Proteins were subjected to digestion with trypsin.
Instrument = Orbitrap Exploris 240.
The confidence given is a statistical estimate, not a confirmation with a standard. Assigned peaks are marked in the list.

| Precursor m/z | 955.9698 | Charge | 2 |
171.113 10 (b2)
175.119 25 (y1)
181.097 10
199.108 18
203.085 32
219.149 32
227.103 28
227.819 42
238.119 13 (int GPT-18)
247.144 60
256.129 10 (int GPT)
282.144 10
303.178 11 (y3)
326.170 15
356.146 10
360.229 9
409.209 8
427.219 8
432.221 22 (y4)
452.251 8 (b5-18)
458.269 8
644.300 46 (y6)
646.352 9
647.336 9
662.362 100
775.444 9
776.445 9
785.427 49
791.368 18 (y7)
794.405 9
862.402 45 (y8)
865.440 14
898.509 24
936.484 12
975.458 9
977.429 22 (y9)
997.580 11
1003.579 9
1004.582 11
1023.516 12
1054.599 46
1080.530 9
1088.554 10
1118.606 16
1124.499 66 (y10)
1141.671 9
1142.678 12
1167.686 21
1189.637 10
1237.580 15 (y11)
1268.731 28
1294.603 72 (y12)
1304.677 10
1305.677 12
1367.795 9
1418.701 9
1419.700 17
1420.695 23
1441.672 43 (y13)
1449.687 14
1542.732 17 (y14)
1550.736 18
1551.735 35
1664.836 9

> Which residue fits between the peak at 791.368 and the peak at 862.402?
Here the gap is 71.034, a match for alanine (A) with its residue mass of 71.037.

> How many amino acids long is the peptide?
Its length is 18 residues.

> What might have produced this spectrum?
1. LGPTTFGIFDAFPDEAGR (near certain, 99%)

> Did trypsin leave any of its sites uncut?
None.

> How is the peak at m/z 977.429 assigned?
The peak at m/z 977.429 comes from y9, that is, the last 9 residues (DAFPDEAGR), charge 1+.

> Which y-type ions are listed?
y1, y3, y4, y6, y7, y8, y9, y10, y11, y12, y13 and y14.

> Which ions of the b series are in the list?
b2.